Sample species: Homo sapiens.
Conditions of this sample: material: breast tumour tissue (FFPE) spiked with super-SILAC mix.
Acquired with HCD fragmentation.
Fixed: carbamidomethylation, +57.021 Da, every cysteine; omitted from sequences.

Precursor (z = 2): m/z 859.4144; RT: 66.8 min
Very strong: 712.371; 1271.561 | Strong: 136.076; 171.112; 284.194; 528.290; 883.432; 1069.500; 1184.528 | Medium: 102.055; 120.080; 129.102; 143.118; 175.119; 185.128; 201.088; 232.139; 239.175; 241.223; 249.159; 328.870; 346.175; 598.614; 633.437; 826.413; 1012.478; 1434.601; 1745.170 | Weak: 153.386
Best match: VALYSDGEGNPSPAQGR (0.99)
Modified residues: none; Mass error: +4.4 ppm; Bond coverage: 12 of 16; Protein: Collagen alpha-1(XII) chain (COL12A1, Q99715); Position in protein: 2005-2021; Organism: Homo sapiens; Neutral mass: 1716.814 Da; Residues the ladder does not order: V1-A2, P11-S12, P13-Q15
Interpreted peaks: 102.055 imm. E, 136.076 imm. Y, 143.118 a2, 171.112 b2, 175.119 y1, 185.128 AL internal, 232.139 y2, 284.194 b3, 528.290 y5, 712.371 y7, 826.413 y8, 883.432 y9, 1012.478 y10, 1069.500 y11, 1184.528 y12, 1271.561 y13, 1434.601 y14